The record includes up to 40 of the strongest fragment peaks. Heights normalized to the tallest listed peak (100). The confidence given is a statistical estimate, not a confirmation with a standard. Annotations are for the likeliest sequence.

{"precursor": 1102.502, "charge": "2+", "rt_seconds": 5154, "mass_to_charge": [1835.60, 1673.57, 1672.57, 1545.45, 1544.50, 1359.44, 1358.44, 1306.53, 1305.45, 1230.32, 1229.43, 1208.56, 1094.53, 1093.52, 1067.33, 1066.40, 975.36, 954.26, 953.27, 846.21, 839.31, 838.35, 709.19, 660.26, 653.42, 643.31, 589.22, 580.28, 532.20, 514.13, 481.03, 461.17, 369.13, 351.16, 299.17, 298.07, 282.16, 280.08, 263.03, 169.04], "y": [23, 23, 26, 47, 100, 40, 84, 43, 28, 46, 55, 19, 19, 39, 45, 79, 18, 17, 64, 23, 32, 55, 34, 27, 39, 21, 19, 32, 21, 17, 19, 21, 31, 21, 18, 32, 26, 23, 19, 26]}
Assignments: y5 580.28, y6 709.19, y7 838.35, y8 953.27, y9 1066.40, y10 1229.43, y11 1358.44, y12 1544.50, y13 1672.57, y14 1835.60, b2 169.04, b3 282.16, b4 369.13, b5 532.20, b6 660.26, b7 846.21, b8 975.36, b4-H2O 351.16, b5-H2O 514.13, b6-NH3 643.31, precursor-H2O^2 1093.52, y7 isotope 839.31, y8 isotope 954.26, y9 isotope 1067.33, y10 isotope 1230.32, y11 isotope 1359.44, y12 isotope 1545.45, y13 isotope 1673.57
Shortlist:
1. APLSYQWEYLDEESGNFR: very strong
PTMs: none
Formula: C100H138N24O33
Intensity explained: 78%
Bonds covered: 12 of 17
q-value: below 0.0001
Protein: SLH domain-containing protein (HMPREF0389_00223, D6GRL7)
Position in protein: 245-262
Measured neutral mass: 2202.989 Da
Order taken from the database: A1-P2, S14-R18

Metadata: The biological material was derived from Filifactor alocis. Sample details: material: cells; medium: fastidious anaerobe agar; time: 3 days; extract: tryptic digest (PreOmics iST). The proteins had been digested by trypsin. Peptides were fragmented with HCD and the spectra were recorded on Orbitrap Fusion. Fragments were measured at unit resolution, so match them within 0.5 m/z.